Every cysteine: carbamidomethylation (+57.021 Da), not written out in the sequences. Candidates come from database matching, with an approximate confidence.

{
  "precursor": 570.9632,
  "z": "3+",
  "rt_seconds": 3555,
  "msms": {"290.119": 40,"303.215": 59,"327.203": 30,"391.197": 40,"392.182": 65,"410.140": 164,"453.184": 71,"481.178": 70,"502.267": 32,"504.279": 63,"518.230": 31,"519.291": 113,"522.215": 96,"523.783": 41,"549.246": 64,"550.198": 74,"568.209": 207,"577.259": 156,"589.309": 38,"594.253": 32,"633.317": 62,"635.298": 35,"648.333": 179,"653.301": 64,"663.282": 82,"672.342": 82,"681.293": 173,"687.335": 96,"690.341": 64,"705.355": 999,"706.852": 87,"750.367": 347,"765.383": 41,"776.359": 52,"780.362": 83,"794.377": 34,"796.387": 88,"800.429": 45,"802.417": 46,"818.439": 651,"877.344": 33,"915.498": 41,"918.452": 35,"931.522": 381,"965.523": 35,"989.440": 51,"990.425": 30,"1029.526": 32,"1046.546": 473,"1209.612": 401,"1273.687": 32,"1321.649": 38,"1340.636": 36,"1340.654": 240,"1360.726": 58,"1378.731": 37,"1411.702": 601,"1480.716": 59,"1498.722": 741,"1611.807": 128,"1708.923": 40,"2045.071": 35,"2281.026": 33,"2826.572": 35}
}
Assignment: VISAMYDLIGETDRK, 0.99
PTMs: none
Formula: C74H123N19O25S
Theoretical neutral mass: 1709.8658 Da
Explained intensity: 67%
Bond coverage: 12 of 14
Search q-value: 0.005
Precursor neutral mass: 1709.868 Da
Stretches of unproven order: T12-D13, R14-K15
Assignments: 303.215 -> y2 | 519.291 -> y4 | 648.333 -> y5 | 705.355 -> y6 | 818.439 -> y7 | 931.522 -> y8 | 1046.546 -> y9 | 523.783 -> y9^2 | 1209.612 -> y10 | 1340.654 -> y11 | 1411.702 -> y12 | 1498.722 -> y13 | 1611.807 -> y14 | 502.267 -> b5 | 780.362 -> b7 | 800.429 -> y7-H2O | 1029.526 -> y9-NH3 | 1480.716 -> y13-H2O | 290.119 -> internal-SAM | 392.182 -> internal-YDL | 410.140 -> internal-MYD | 453.184 -> internal-SAMY | 481.178 -> internal-AMYD

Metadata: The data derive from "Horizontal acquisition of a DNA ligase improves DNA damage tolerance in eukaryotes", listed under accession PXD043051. Origin (species): Adineta vaga. Experimental condition: material: whole animal soluble protein extract. Protease used: trypsin. These spectra were measured on timsTOF Pro.